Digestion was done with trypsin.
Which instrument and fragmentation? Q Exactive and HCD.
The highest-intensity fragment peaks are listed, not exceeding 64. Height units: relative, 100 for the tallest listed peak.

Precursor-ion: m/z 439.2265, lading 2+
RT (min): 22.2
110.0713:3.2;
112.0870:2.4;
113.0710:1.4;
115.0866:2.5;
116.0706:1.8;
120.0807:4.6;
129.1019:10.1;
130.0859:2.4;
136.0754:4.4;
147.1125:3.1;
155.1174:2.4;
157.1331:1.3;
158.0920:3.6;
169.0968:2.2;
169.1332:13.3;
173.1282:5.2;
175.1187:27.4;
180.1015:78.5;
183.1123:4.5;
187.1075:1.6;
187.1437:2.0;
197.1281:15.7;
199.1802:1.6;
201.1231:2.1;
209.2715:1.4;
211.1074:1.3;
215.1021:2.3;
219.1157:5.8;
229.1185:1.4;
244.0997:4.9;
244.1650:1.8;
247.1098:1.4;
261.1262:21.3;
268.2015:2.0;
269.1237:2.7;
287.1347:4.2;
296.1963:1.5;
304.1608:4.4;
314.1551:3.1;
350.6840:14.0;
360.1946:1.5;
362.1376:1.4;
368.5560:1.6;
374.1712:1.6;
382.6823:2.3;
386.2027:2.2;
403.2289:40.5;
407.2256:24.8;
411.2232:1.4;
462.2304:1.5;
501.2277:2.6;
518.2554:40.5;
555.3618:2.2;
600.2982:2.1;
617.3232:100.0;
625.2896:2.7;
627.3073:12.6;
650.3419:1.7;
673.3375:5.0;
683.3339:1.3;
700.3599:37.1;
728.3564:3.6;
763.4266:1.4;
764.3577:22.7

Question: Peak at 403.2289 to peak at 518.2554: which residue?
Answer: gap=115.0265; residue=aspartate (D); residue mass=115.0269

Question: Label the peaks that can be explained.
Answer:
175.1187	y1 +R
304.1608	y2 +E
403.2289	y3 +V
518.2554	y4 +D
617.3232	y5 +V
764.3577	y6 +M[Oxidation]
382.6823	y6++
261.1262	b2 +LM[Oxidation]
360.1946	b3 +V
158.0920	y1-NH3
287.1347	y2-NH3
386.2027	y3-NH3
501.2277	y4-NH3
600.2982	y5-NH3
700.3599	y6-CH4SO
350.6840	y6-CH4SO++
374.1712	y6-NH3++
197.1281	b2-CH4SO
296.1963	b3-CH4SO
411.2232	b4-CH4SO
407.2256	p-CH4SO++
187.1075	int VD-CO
201.1231	int VE-CO
211.1074	int VE-H2O
215.1021	int VD
219.1157	int M[Oxidation]V-CO
229.1185	int VE
247.1098	int M[Oxidation]V
362.1376	int M[Oxidation]VD
112.0870	immonium R-NH3

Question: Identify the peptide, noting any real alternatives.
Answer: LM[Oxidation]VDVER [0.99]

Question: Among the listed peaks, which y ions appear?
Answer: y1, y2, y3, y4, y5 and y6.

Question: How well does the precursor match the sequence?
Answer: Computed m/z 439.2260, giving +1.1 ppm error.